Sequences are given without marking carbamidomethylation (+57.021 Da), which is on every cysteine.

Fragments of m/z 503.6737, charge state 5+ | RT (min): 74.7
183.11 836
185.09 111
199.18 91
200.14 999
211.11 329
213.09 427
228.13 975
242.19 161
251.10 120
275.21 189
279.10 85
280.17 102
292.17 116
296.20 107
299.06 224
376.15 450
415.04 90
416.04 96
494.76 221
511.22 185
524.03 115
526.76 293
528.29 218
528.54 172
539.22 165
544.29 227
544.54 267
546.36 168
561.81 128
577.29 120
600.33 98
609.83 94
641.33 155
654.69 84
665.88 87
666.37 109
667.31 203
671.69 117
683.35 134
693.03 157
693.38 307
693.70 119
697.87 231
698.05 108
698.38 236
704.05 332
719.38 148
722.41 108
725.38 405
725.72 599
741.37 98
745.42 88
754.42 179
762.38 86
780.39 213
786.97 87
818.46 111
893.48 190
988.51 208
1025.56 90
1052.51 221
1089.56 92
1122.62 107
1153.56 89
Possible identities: {"LNLPDYYKIIKTPM(+15.99)DM(+15.99)GTIKK": "secure, 99%"}
PTMs: oxidation on M14 and oxidation on M16
Chemical formula: C114H188N26O33S2
Mass error: +1.9 ppm
Intensity explained: 55%
Bond coverage: 13 of 20
Protein: Bromodomain-containing protein 4 (BRD4, O60885)
Position in protein: 92-112
Protein's organism: Homo sapiens
Measured neutral mass: 2513.332 Da
Peak identities:
183.11 836 n/a
185.09 111 n/a
199.18 91 n/a
200.14 999 a2
211.11 329 b2-NH3
213.09 427 n/a
228.13 975 b2
242.19 161 n/a
251.10 120 n/a
275.21 189 y2
279.10 85 n/a
280.17 102 n/a
292.17 116 n/a
296.20 107 n/a
299.06 224 n/a
376.15 450 int PDY
415.04 90 n/a
416.04 96 n/a
494.76 221 y9-CH4SO++
511.22 185 n/a
524.03 115 n/a
526.76 293 y9++
528.29 218 n/a
528.54 172 n/a
539.22 165 int PDYY
544.29 227 n/a
544.54 267 n/a
546.36 168 y5
561.81 128 n/a
577.29 120 y10++
600.33 98 y15+++
609.83 94 n/a
641.33 155 y11++
654.69 84 y16+++
665.88 87 y12-CH4SO++
666.37 109 n/a
667.31 203 int PDYYK
671.69 117 n/a
683.35 134 n/a
693.03 157 y17+++
693.38 307 n/a
693.70 119 n/a
697.87 231 y12++
698.05 108 n/a
698.38 236 y12++ isotope
704.05 332 n/a
719.38 148 n/a
722.41 108 y13-CH4SO++
725.38 405 y18+++
725.72 599 y18+++ isotope
741.37 98 n/a
745.42 88 y13-H2O++
754.42 179 y13++
762.38 86 n/a
780.39 213 int PDYYKI
786.97 87 n/a
818.46 111 y14++
893.48 190 n/a
988.51 208 y9-CH4SO
1025.56 90 n/a
1052.51 221 y9
1089.56 92 y10-CH4SO
1122.62 107 n/a
1153.56 89 y10

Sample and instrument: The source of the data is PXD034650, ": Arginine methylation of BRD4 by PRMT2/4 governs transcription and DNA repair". The sample was sourced from Homo sapiens. Recorded for this sample: strain: HEK293T; material: Myc-BRD4 immunoprecipitate gel band; genotype: overexpression of Myc-BRD4. Protease for the digest: trypsin. Data were collected with HCD fragmentation on Orbitrap Fusion Lumos.